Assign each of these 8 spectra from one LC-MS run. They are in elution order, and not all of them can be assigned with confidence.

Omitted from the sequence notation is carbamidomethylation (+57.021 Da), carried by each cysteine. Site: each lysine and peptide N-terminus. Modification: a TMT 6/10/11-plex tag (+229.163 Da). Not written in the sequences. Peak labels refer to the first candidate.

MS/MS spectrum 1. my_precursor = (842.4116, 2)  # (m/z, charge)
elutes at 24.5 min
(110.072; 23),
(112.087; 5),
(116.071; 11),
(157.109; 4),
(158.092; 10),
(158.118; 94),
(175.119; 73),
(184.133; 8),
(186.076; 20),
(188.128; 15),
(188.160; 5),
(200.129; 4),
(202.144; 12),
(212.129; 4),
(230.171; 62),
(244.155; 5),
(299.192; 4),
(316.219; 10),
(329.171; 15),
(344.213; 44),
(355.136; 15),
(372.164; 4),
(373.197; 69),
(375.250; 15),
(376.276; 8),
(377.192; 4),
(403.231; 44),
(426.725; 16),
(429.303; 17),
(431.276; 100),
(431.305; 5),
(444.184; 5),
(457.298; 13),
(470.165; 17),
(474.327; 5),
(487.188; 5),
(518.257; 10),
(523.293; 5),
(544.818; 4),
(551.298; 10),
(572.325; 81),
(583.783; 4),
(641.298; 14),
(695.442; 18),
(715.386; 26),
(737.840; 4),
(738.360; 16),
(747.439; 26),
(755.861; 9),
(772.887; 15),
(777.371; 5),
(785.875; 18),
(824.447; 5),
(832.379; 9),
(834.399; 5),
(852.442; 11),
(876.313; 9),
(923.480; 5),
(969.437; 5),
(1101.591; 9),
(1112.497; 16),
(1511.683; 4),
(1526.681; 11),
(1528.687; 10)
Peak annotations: 175.119 (y1+ +R), 403.231 (y3+ +VE), 518.257 (y4+ +D), 832.379 (y7+ +ANE), 969.437 (y8+ +H), 1112.497 (y9+ +E[+14.0157]), 344.213 (b1+ +N), 457.298 (b2+ +I), 572.325 (b3+ +D), 715.386 (b4+ +E[+14.0157]), 852.442 (b5+ +H), 923.480 (b6+ +A), 583.783 (b8++ +NE), 641.298 (b9++ +D), 157.109 (y1-H2O+), 158.092 (y1-NH3+), 316.219 (a1+), 429.303 (a2+), 824.447 (a5+), 110.072 (H immonium), 112.087 (R-NH3 immonium), 230.171 (tag ion)
What it could be:
#1 NIDE[+14.0157]HANEDVER - 0.90
Formula: C66[13C]4H111N20[15N]O27; Bonds covered: 9 of 11

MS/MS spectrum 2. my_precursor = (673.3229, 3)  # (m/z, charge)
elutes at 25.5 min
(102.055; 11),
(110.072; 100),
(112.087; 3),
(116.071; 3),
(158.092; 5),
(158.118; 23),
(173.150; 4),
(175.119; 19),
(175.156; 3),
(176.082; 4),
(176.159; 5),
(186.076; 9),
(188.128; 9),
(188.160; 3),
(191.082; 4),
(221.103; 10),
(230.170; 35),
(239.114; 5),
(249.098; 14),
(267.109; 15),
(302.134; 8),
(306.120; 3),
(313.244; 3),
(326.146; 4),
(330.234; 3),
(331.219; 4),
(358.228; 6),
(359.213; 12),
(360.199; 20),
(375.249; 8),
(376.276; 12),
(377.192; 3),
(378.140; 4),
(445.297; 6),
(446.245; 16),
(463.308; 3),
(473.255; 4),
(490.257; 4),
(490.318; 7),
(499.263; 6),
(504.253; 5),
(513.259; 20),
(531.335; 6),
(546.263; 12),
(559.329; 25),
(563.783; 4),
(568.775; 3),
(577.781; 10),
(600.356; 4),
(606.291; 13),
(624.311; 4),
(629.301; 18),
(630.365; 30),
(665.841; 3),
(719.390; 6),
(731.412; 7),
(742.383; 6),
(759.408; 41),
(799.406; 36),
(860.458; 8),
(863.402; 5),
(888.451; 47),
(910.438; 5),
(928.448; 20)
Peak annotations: 175.119 (y1+ +R), 360.199 (y3+ +GQ), 546.263 (y5+ +GE), 863.402 (y8+ +GLM[+15.9949]), 359.213 (b1+ +E), 446.245 (b2+ +S), 559.329 (b3+ +L), 630.365 (b4+ +A), 759.408 (b5+ +E), 888.451 (b6+ +E), 513.259 (b7++ +H), 577.781 (b8++ +E), 606.291 (b9++ +G), 158.092 (y1-NH3+), 629.301 (y6-CH4SO+), 742.383 (y7-CH4SO+), 799.406 (y8-CH4SO+), 928.448 (y9-CH4SO+), 504.253 (b7-H2O++), 568.775 (b8-H2O++), 331.219 (a1+), 531.335 (a3+), 731.412 (a5+), 860.458 (a6+), 239.114 (internal EH-CO), 249.098 (internal EH-H2O), 267.109 (internal EH), 102.055 (E immonium), 110.072 (H immonium), 112.087 (R-NH3 immonium), 230.170 (tag ion)
What it could be:
#1 ESLAEEHEGLM[+15.9949]GEGQR at M+1 - 0.99
Formula: C79[13C]4H134N23[15N]O32S; Bonds covered: 12 of 15

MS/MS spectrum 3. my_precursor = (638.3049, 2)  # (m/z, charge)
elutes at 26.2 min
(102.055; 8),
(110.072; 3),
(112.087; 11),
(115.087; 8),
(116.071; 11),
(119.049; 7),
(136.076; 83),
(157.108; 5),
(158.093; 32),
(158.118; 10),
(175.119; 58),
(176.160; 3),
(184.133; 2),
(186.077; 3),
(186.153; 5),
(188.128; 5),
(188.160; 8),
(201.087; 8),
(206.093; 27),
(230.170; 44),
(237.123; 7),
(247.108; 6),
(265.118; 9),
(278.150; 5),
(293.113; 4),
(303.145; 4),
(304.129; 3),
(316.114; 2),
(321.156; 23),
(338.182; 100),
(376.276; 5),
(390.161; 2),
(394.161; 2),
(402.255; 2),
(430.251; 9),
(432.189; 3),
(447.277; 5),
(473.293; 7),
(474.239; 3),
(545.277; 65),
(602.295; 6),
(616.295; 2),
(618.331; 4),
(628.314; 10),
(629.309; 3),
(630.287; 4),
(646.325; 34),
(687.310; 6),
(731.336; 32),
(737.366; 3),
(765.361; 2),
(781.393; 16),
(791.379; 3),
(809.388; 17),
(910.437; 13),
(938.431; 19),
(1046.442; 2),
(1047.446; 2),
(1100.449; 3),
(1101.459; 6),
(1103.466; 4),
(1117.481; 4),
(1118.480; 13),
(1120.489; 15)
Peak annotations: 175.119 (y1+ +R), 338.182 (y2+ +Y), 630.287 (y4+ +YE), 731.336 (y5+ +T), 430.251 (b2+ +E[+14.0157]G), 545.277 (b3+ +D), 646.325 (b4+ +T), 809.388 (b5+ +Y), 938.431 (b6+ +E), 157.108 (y1-H2O+), 158.093 (y1-NH3+), 321.156 (y2-NH3+), 628.314 (b4-H2O+), 791.379 (b5-H2O+), 402.255 (a2+), 618.331 (a4+), 781.393 (a5+), 910.437 (a6+), 237.123 (internal TY-CO), 247.108 (internal TY-H2O), 265.118 (internal TY), 293.113 (internal YE), 394.161 (internal TYE), 102.055 (E immonium), 112.087 (R-NH3 immonium), 136.076 (Y immonium), 230.170 (tag ion)
What it could be:
#1 E[+14.0157]GDTYEYR - 0.85
Formula: C53[13C]4H83N12[15N]O20; Bonds covered: 6 of 7

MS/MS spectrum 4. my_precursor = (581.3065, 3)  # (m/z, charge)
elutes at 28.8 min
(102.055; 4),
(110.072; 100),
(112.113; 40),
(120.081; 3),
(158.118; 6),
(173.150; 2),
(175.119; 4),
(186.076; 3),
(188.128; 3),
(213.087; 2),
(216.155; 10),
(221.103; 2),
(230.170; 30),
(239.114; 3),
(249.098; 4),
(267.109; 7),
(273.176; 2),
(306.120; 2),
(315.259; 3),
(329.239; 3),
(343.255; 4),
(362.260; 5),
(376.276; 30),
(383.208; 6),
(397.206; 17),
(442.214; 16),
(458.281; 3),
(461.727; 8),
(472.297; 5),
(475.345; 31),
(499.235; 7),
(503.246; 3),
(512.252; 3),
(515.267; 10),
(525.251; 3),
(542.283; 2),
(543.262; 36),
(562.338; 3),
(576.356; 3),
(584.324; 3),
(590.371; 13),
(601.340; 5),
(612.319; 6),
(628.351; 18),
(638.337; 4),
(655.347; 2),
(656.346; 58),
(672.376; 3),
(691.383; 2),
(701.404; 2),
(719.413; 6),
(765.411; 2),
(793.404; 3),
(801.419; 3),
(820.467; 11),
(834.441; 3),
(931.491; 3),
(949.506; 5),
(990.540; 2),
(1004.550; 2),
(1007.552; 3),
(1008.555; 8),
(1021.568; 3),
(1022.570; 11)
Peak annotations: 376.276 (y1+ +K), 475.345 (y2+ +V), 590.371 (y3+ +D), 719.413 (y4+ +E), 820.467 (y5+ +T), 949.506 (y6+ +E), 442.214 (b2+ +DD[-18.0106]), 543.262 (b3+ +T), 656.346 (b4+ +L), 793.404 (b5+ +H), 397.206 (b5++), 461.727 (b6++ +E), 512.252 (b7++ +T), 701.404 (y4-H2O+), 931.491 (y6-H2O+), 525.251 (b3-H2O+), 638.337 (b4-H2O+), 503.246 (b7-H2O++), 515.267 (a3+), 628.351 (a4+), 765.411 (a5+), 239.114 (internal HE-CO), 249.098 (internal HE-H2O), 267.109 (internal HE), 102.055 (E immonium), 110.072 (H immonium), 230.170 (tag ion)
What it could be:
#1 DD[-18.0106]TLHETEDVK - 0.45
#2 D[-18.0106]DTLHETEDVK - 0.45
Localization is not certain.

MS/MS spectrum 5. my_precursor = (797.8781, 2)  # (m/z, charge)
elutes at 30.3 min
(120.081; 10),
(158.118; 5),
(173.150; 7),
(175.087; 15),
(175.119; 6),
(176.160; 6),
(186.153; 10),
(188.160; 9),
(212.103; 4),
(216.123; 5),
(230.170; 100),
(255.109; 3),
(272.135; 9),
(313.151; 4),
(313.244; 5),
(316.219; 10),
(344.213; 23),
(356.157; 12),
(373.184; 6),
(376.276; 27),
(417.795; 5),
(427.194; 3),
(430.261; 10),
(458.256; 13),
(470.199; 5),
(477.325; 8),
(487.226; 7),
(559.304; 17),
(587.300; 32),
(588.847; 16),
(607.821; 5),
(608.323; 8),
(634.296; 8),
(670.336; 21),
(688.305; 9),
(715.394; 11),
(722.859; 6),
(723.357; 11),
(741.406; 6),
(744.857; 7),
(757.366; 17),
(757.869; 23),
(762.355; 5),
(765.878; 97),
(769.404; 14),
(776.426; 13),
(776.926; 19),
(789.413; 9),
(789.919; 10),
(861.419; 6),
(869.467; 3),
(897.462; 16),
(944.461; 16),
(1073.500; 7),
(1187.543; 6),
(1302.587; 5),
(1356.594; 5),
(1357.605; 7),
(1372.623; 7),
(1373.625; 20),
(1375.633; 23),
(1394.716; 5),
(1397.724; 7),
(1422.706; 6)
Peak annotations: 175.119 (y1+ +R), 272.135 (y2+ +D[-18.0106]), 373.184 (y3+ +T), 487.226 (y4+ +N), 634.296 (y5+ +F), 762.355 (y6+ +Q), 861.419 (y7+ +V), 344.213 (b1+ +N), 458.256 (b2+ +N), 587.300 (b3+ +E), 255.109 (y2-NH3+), 356.157 (y3-NH3+), 470.199 (y4-NH3+), 944.461 (y8-CH4SO+), 1073.500 (y9-CH4SO+), 1187.543 (y10-CH4SO+), 670.336 (b4-CH4SO+), 769.404 (b5-CH4SO+), 897.462 (b6-CH4SO+), 316.219 (a1+), 430.261 (a2+), 559.304 (a3+), 765.878 (precursor-CH4SO++), 120.081 (F immonium), 230.170 (tag ion)
What it could be:
#1 NNEM[+15.9949]VQFNTD[-18.0106]R - 0.90
Formula: C63[13C]4H104N19[15N]O23S; Bonds covered: 10 of 10

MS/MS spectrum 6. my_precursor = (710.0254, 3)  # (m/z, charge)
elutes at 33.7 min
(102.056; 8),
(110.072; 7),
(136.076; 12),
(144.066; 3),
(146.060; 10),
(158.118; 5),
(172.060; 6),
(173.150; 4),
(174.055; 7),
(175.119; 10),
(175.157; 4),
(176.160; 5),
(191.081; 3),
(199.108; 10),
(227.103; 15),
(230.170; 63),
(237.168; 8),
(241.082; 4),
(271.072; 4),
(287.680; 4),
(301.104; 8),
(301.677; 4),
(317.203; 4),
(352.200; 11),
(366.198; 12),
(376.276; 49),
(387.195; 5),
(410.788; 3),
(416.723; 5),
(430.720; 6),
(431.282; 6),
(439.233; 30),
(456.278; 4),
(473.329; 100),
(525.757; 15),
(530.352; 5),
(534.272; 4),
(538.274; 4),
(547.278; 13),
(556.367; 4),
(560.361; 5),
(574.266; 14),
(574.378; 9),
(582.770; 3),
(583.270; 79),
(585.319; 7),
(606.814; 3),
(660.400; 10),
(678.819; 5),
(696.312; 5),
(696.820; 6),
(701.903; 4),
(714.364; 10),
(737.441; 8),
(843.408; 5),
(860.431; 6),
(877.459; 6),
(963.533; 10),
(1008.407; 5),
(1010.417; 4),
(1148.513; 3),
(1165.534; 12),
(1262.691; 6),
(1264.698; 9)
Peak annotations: 376.276 (y1+ +K), 473.329 (y2+ +P), 237.168 (y2++), 574.378 (y3+ +T), 737.441 (y4+ +Y), 963.533 (y6+ +PE), 317.203 (b1+ +S), 301.677 (b3++ +RE), 366.198 (b4++ +E), 860.431 (b5+ +E), 430.720 (b5++), 525.757 (b6++ +W[+3.9949]), 1165.534 (b7+ +D), 583.270 (b7++), 696.312 (b9++ +PE), 556.367 (y3-H2O+), 456.278 (b2-NH3+), 585.319 (b3-NH3+), 714.364 (b4-NH3+), 843.408 (b5-NH3+), 1148.513 (b7-NH3+), 574.266 (b7-H2O++), 199.108 (internal TP), 227.103 (internal PE), 102.056 (E immonium), 136.076 (Y immonium), 230.170 (tag ion), 696.820 (b9++ M+1)
What it could be:
#1 SREEEW[+3.9949]DPEYTPK - 0.90
Formula: C88[13C]8H144N20[15N]2O32; Bonds covered: 10 of 12

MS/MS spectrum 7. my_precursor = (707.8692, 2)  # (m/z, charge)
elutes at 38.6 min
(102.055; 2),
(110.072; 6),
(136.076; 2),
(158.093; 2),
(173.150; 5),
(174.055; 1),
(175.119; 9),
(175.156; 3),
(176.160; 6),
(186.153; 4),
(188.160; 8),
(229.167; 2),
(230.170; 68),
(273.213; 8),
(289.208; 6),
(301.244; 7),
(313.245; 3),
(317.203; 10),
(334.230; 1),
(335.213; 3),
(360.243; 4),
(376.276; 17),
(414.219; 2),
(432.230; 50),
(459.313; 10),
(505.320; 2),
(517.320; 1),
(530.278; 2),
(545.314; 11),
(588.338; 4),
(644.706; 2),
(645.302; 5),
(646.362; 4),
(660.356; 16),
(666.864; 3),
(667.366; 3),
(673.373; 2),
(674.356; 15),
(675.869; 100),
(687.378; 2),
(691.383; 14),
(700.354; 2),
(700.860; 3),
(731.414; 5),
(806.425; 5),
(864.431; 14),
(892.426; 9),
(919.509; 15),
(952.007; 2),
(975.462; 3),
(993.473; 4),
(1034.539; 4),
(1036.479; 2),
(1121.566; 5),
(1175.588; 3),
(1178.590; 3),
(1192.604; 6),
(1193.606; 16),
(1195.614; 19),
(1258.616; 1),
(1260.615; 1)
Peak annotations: 376.276 (y1+ +K), 317.203 (b1+ +S), 432.230 (b2+ +D), 545.314 (b3+ +L), 674.356 (b4+ +E), 892.426 (b5+ +W[+31.9898]), 459.313 (y2-CH4SO+), 806.425 (y4-CH4SO+), 919.509 (y5-CH4SO+), 1034.539 (y6-CH4SO+), 414.219 (b2-H2O+), 975.462 (b6-CH4SO+), 289.208 (a1+), 517.320 (a3+), 646.362 (a4+), 864.431 (a5+), 675.869 (precursor-CH4SO++), 102.055 (E immonium), 230.170 (tag ion)
What it could be:
#1 SDLEW[+31.9898]M[+15.9949]K - 0.90
Formula: C56[13C]8H101N11[15N]2O20S; Bonds covered: 6 of 6

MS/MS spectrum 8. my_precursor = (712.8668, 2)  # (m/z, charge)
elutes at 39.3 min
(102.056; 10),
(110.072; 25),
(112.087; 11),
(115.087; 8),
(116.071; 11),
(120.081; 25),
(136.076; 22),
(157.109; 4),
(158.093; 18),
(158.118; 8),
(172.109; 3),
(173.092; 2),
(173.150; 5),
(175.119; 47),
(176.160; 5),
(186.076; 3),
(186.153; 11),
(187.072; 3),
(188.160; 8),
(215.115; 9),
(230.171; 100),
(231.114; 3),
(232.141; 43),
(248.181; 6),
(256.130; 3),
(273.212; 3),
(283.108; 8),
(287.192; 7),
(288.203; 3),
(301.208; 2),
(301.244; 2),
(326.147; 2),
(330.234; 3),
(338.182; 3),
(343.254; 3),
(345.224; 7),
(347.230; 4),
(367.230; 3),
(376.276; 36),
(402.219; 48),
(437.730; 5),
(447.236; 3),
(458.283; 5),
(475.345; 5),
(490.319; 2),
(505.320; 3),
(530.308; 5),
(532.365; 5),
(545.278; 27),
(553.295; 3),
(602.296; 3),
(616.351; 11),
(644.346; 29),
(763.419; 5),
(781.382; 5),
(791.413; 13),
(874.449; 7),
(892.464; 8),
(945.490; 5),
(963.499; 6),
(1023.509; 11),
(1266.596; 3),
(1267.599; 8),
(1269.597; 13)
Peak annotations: 175.119 (y1+ +R), 232.141 (y2+ +G), 781.382 (y7+), 1023.509 (y9+ +E[+14.0157]V), 287.192 (b1+ +G), 402.219 (b2+ +D), 545.278 (b3+ +E[+14.0157]), 644.346 (b4+ +V), 791.413 (b5+ +F), 892.464 (b6+ +T), 963.499 (b7+ +A), 157.109 (y1-H2O+), 158.093 (y1-NH3+), 215.115 (y2-NH3+), 874.449 (b6-H2O+), 945.490 (b7-H2O+), 616.351 (a4+), 763.419 (a5+), 173.092 (internal TA), 187.072 (internal EG), 102.056 (E immonium), 112.087 (R-NH3 immonium), 120.081 (F immonium), 230.171 (tag ion)
What it could be:
#1 GDE[+14.0157]VFTATEGR - 0.90
Formula: C58[13C]4H98N15[15N]O22; Bonds covered: 9 of 10

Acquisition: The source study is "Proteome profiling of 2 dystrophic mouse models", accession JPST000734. Sample organism: Mus musculus. Proteins were digested with trypsin. Instrument: Q Exactive (fragmentation by HCD).